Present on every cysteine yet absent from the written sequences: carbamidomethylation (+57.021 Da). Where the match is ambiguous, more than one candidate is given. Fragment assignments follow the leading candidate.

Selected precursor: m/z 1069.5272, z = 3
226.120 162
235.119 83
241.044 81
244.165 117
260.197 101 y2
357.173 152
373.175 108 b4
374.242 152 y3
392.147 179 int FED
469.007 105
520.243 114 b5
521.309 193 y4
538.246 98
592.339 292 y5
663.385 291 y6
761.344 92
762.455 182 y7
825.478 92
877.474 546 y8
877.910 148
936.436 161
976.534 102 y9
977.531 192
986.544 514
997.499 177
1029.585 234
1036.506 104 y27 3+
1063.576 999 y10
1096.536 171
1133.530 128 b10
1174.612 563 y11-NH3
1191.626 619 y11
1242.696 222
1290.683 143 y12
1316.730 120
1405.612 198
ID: VGTDFLEEEITKFEDYVQSVDVAAFNKI (secure)
Mods: none | Molecular formula: C146H220N32O49 | Theoretical neutral mass: 3205.5707 Da | Precursor mass error: -3.4 ppm | Backbone bonds with an ion: 15 of 27 | Protein's organism: Danio rerio | Stretches of unproven order: G2-D4, L6-I10, T11-Y16, K27-I28

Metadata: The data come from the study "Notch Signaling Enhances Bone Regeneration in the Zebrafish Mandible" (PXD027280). Origin (species): Danio rerio. Experimental condition: material: regenerating mandible tissue. The protein sample was treated with trypsin for digestion. For these measurements the instrument was Q Exactive HF. Peaks come from MaxQuant's processed lists, in which most multiply charged fragments are given as 1+.